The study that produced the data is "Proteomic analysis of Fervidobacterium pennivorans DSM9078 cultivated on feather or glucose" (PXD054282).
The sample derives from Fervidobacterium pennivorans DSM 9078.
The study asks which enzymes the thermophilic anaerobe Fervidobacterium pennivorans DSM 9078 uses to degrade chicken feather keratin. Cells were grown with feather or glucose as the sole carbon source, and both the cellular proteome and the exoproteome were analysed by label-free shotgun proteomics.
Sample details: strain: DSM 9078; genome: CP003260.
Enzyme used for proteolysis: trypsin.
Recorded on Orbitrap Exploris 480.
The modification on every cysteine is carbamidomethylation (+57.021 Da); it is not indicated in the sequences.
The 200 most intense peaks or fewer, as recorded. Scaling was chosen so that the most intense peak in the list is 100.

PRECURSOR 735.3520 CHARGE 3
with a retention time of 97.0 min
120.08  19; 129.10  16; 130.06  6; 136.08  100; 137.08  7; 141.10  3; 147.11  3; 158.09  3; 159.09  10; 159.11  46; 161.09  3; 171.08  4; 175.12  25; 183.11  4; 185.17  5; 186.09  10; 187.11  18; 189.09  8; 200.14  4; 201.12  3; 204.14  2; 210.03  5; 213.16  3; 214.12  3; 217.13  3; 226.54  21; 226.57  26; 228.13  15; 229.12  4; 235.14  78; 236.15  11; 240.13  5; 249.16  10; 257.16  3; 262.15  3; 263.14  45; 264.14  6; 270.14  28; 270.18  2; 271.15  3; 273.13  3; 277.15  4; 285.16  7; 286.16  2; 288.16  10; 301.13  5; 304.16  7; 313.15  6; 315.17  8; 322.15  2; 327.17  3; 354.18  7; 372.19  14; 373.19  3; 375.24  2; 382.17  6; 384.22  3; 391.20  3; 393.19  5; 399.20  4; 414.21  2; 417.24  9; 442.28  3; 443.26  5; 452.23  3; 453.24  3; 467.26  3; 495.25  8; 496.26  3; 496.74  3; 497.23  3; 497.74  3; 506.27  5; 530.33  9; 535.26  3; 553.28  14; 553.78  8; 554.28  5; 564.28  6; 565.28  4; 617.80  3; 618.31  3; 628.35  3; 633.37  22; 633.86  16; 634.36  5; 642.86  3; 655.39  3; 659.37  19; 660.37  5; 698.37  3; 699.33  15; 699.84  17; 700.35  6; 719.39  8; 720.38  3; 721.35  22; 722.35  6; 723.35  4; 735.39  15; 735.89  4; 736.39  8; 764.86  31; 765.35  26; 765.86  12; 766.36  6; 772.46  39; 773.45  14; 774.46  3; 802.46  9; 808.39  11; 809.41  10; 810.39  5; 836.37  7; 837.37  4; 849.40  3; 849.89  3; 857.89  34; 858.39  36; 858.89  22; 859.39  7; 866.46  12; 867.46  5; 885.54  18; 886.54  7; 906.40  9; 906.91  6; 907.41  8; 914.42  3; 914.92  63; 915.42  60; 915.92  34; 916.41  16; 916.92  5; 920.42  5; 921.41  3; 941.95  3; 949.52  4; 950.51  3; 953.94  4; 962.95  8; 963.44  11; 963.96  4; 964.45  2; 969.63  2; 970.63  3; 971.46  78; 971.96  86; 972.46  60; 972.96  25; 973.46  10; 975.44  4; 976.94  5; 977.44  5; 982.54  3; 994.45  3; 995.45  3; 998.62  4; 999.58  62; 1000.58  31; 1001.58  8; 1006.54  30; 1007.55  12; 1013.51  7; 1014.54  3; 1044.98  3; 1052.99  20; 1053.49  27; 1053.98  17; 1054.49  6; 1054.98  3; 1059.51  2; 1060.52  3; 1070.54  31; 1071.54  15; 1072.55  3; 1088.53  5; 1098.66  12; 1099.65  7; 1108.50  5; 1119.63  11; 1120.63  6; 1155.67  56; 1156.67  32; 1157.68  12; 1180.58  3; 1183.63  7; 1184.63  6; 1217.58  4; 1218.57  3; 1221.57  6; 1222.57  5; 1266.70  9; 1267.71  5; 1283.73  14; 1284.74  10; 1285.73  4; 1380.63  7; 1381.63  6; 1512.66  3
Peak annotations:
136.08 → Y immonium
137.08 → Y immonium iso1
158.09 → y1-17
159.09 → W immonium
175.12 → y1
183.11 → int(IS-18)
200.14 → int(LN-28)
201.12 → int(IS)
228.13 → int(LN)
235.14 → a2
236.15 → a2 iso1
249.16 → int(YL-28)
262.15 → y2
263.14 → b2
264.14 → b2 iso1
273.13 → int(NW-28)
277.15 → int(YL)
301.13 → int(NW)
375.24 → y3
391.20 → int(YLN)
414.21 → int(LNW)
496.74 → y7^2+
535.26 → y4
553.28 → y8^2+
553.78 → y8^2+ iso1
554.28 → y8^2+ iso2
617.80 → y9^2+
699.33 → y10^2+
699.84 → y10^2+ iso1
721.35 → y5
722.35 → y5 iso1
723.35 → y5 iso2
764.86 → y11^2+
765.35 → y11^2+ iso1
765.86 → y11^2+ iso2
766.36 → y11^2+ iso3
836.37 → y6
837.37 → y6 iso1
857.89 → y12^2+
858.39 → y12^2+ iso1
858.89 → y12^2+ iso2
859.39 → y12^2+ iso3
906.40 → b13-18^2+
906.91 → b13-18^2+ iso1
907.41 → b13-18^2+ iso2
914.92 → y13^2+
915.42 → y13^2+ iso1
915.92 → y13^2+ iso2
916.41 → y13^2+ iso3
962.95 → b14-18^2+
963.44 → b14-17^2+
971.46 → y14^2+
971.96 → y14^2+ iso1
972.46 → y14^2+ iso2
972.96 → y14^2+ iso3
975.44 → y7-17
1052.99 → y15^2+
1053.49 → y15^2+ iso1
1088.53 → y8-17
1217.58 → y9-17
1380.63 → y10-17
1381.63 → y10-17 iso1
Peptide: VYLNWMYEIRDWCISR (confidence 0.99)
Monoisotopic mass: 2203.0343 Da | Mass error: -0.1 ppm | Backbone bonds with an ion: 15 of 15 | Measured neutral mass: 2203.034 Da | Order taken from the database: none
Another precursor seems to contribute: SVQGVNIIELLER, charge 2, m/z 735.42; its peaks: b2 187.11, y2 304.16, b3 315.17, b4 372.19, y3 417.24, y4 530.33, y5 659.37, y6 772.46, y7 885.54, y8 999.58, y10 1155.67, y11 1283.73